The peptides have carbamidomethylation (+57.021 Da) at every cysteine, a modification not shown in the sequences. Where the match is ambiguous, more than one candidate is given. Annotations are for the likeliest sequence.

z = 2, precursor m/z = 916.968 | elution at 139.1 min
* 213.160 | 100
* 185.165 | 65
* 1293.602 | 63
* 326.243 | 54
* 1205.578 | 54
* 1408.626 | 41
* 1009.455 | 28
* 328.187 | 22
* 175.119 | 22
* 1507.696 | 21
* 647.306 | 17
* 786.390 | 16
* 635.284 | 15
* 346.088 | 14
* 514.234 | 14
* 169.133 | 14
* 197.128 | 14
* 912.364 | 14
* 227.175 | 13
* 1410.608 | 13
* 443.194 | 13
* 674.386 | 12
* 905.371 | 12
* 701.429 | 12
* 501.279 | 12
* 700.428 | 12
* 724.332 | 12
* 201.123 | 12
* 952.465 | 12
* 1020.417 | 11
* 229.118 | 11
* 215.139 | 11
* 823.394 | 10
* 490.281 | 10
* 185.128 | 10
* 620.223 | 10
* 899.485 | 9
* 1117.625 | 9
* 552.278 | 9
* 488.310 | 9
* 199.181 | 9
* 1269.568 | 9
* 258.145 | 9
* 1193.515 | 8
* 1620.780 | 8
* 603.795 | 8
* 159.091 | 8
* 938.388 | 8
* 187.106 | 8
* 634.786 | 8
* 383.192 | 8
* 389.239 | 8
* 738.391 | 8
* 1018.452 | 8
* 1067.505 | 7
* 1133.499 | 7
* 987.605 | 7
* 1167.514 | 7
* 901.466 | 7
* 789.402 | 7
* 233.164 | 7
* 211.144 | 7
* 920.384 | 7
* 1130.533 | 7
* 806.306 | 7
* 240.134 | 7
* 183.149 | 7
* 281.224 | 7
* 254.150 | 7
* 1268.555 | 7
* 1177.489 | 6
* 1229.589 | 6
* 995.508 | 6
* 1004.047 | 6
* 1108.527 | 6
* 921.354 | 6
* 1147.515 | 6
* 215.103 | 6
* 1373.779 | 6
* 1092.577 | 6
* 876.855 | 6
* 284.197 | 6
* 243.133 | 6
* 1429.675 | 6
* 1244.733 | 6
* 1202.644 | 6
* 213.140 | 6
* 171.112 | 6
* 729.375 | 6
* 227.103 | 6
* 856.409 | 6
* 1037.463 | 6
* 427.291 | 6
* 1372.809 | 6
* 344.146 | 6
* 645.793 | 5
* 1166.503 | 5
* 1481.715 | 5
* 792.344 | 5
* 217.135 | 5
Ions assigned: 389.239 [y3 +IEK] | 488.310 [y4 +V] | 674.386 [y5 +W] | 1067.505 [y8 +DYD] | 1293.602 [y10 +PE] | 647.306 [y10^2] | 1408.626 [y11 +D] | 1507.696 [y12 +V] | 1620.780 [y13 +L] | 213.160 [b2 +VI] | 326.243 [b3 +L] | 258.145 [y2-H2O] | 185.165 [a2] | 328.187 [internal LVD] | 620.223 [internal PEDYD] | 159.091 [imm(W)]
Best match: VILVDPEDYDWVIEK, 0.99
PTMs: none
Formula: C86H129N17O27
Backbone bonds with an ion: 8 of 14
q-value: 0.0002
Protein match: Bifunctional purine biosynthesis protein PurH (purH, O67775)
Species: Aquifex aeolicus
Termini: one end was not made by the enzyme
Order taken from the database: V1-I2, P6-E7, D8-D10, I13-K15

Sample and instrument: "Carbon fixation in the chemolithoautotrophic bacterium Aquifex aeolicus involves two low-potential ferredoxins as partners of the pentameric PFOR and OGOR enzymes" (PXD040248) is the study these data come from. The sample comes from Aquifex aeolicus. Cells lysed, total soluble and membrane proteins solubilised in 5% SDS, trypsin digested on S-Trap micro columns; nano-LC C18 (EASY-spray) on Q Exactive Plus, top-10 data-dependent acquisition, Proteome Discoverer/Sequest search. Sample details: strain: VF5; material: cells; medium: SME mineral medium with thiosulfate under H2/CO2; time: late exponential phase; extract: total protein extract (5% SDS), S-Trap digestion. The protease here was trypsin. The fragments were produced by HCD.